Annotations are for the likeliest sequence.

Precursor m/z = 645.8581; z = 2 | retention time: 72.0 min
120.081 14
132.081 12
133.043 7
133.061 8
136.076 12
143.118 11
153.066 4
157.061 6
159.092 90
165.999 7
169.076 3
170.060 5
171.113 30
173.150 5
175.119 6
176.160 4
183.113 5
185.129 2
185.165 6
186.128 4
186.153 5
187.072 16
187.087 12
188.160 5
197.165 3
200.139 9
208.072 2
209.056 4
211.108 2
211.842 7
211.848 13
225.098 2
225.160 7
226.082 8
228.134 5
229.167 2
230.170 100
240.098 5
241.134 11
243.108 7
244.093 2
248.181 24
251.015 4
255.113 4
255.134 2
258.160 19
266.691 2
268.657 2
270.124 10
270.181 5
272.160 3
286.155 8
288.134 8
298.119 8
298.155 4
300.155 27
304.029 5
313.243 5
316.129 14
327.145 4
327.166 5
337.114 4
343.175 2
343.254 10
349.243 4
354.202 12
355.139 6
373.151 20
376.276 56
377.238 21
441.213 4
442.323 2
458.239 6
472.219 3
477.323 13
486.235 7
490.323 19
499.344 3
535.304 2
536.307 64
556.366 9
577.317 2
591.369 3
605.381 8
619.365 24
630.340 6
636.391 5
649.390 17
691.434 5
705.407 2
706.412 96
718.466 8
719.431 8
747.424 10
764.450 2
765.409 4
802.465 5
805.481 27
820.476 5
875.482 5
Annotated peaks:
| m/z | ion |
|---|---|
| 376.276 | y1 |
| 536.307 | y2 |
| 649.390 | y3 |
| 706.412 | y4 |
| 805.481 | y5 |
| 171.113 | b2 |
| 300.155 | b3 |
| 486.235 | b4 |
| 143.118 | a2 |
| 272.160 | a3 |
| 458.239 | a4 |
| 270.181 | int(VGL) |
| 343.175 | int(WVG) |
| 355.139 | int(GEW-H2O) |
| 373.151 | int(GEW) |
| 472.219 | int(GEWV) |
| 133.043 | immonium C(cam) |
| 159.092 | immonium W |
| 230.170 | whole tag |
Top hit: LGEWVGLC[+57.0215]K[+229.1629] (99%)
Modified residues: carbamidomethylation on C8 and a TMT 6/10/11-plex tag on K9 | Protein: Small ribosomal subunit protein eS12 (Rps12, P63323) | Location: 85-93 | Protein's organism: Mus musculus | Measured neutral mass: 1289.702 Da

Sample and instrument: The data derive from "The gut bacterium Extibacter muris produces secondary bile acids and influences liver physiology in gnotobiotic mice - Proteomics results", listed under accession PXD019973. The sample material stems from Mus musculus. Sample conditions: material: liver. Protease for the digest: trypsin. What were the spectra measured on? Q Exactive HF.